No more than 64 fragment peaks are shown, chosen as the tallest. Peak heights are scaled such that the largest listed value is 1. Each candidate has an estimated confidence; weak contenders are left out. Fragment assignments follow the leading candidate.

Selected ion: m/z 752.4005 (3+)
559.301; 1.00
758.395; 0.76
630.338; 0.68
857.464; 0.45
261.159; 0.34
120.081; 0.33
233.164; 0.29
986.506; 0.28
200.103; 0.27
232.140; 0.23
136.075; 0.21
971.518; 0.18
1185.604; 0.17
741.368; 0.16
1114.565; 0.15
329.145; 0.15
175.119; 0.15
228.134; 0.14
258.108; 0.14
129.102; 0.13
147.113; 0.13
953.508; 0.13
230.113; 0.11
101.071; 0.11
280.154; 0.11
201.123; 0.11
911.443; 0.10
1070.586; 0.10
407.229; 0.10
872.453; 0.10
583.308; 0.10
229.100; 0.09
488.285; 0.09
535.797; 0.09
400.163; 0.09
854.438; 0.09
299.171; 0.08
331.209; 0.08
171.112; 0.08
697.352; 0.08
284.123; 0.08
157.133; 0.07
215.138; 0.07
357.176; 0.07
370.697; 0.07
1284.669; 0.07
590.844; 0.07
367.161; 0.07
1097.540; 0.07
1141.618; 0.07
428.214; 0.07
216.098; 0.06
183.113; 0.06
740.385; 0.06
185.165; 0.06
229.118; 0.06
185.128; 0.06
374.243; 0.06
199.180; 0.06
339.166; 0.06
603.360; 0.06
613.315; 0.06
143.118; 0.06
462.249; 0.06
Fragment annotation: 101.071 (imm. Q); 120.081 (imm. F); 143.118 (VA-CO internal); 171.112 (VA internal); 175.119 (y1); 183.113 (TV-H2O internal); 200.103 (AQ internal); 201.123 (TV internal); 228.134 (IN internal); 229.100 (PM internal); 229.118 (EV internal); 230.113 (QE-CO internal); 232.140 (y2); 233.164 (a2); 258.108 (QE internal); 261.159 (b2); 280.154 (y5²⁺); 284.123 (PEG internal); 299.171 (VAQ internal); 329.145 (AQE internal); 331.209 (y3); 339.166 (QEV-H2O internal); 357.176 (QEV internal); 374.243 (b3); 428.214 (VAQE internal); 462.249 (y4); 488.285 (b4); 559.301 (y5); 583.308 (PEGTVV internal); 613.315 (y6-NH3); 630.338 (y6); 697.352 (b6-NH3); 741.368 (y7-NH3); 758.395 (y7); 854.438 (b8-H2O); 857.464 (y8); 872.453 (b8); 953.508 (b9-H2O); 971.518 (b9); 986.506 (y9); 1070.586 (b10); 1097.540 (y10-NH3); 1114.565 (y10); 1141.618 (b11); 1185.604 (y11); 1284.669 (y12)
Best hit: FLINPEGTVVAQEVQAPMVGR
Estimated confidence: 99%
PTMs: none
Monoisotopic mass: 2254.1780 Da
Precursor mass error: +0.7 ppm
Explained intensity: 84%
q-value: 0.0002
Precursor neutral mass: 2254.180 Da

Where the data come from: Recorded for this sample: organism: microbial mat metagenome (Epsilon- and Gammaproteobacteria); material: filamentous microbial biofilm; setting: shallow-water marine gas vent, about 3 m depth; extract: total protein, Laemmli buffer and urea, in-gel trypsin digest; method: label-free nanoLC-MS/MS, C18, Q Exactive HF, data-dependent acquisition. Enzyme used for proteolysis: trypsin.